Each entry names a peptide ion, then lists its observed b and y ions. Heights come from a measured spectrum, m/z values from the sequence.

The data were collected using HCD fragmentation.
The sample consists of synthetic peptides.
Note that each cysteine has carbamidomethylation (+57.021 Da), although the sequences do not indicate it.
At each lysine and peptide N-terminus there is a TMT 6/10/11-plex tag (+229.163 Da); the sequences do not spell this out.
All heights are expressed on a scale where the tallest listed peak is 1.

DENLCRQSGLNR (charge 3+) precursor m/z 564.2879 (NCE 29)
175.12,0.635 [y1]
345.20,0.346 [b1]
415.73,0.096 [y7^2+]
459.27,0.154 [y4]
474.24,0.231 [b2]
495.75,0.077 [y8^2+]
509.25,0.385 [b6^2+]
546.30,0.404 [y5]
552.29,0.096 [y9^2+]
573.28,0.135 [b7^2+]
588.28,0.558 [b3]
609.31,0.385 [y10^2+]
616.80,0.154 [b8^2+]
645.31,0.423 [b9^2+]
673.83,0.673 [y11^2+]
674.36,0.692 [y6]
701.37,0.442 [b4]
701.85,0.404 [b10^2+]
758.87,1.000 [b11^2+]
861.40,0.096 [b5]

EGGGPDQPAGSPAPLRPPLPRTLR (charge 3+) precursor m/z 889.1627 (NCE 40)
175.12,0.250 [y1]
288.20,0.050 [y2]
359.21,0.290 [b1]
389.25,0.060 [y3]
416.23,0.120 [b2]
426.77,0.020 [y7^2+]
473.26,0.170 [b3]
475.30,0.060 [y8^2+]
530.28,0.390 [b4]
627.33,0.030 [b5]
642.40,0.030 [y5]
658.42,0.020 [y11^2+]
742.36,1.000 [b6]
785.98,0.020 [y14^2+]
814.49,0.020 [y15^2+]
858.95,0.100 [b16^2+]
870.42,0.590 [b7]
898.54,0.080 [y17^2+]
949.59,0.190 [y8]
962.57,0.200 [y18^2+]
967.47,0.030 [b8]
1012.54,0.040 [b19^2+]
1020.08,0.020 [y19^2+]
1038.51,0.060 [b9]
1061.07,0.020 [b20^2+]
1095.53,0.070 [b10]
1097.12,0.020 [y21^2+]
1154.14,0.040 [y23^2+]
1182.56,0.100 [b11]
1246.18,0.100 [b23^2+]
1350.65,0.040 [b13]

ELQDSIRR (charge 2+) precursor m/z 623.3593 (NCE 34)
175.12,1.000 [y1]
331.22,0.100 [y2]
359.21,0.240 [b1]
444.30,0.030 [y3]
472.30,0.120 [b2]
531.34,0.160 [y4]
536.30,0.160 [b7^2+]
600.36,0.100 [b3]
715.38,0.450 [b4]
774.42,0.030 [y6]
802.41,0.150 [b5]
887.51,0.080 [y7]
915.50,0.120 [b6]
1071.60,0.280 [b7]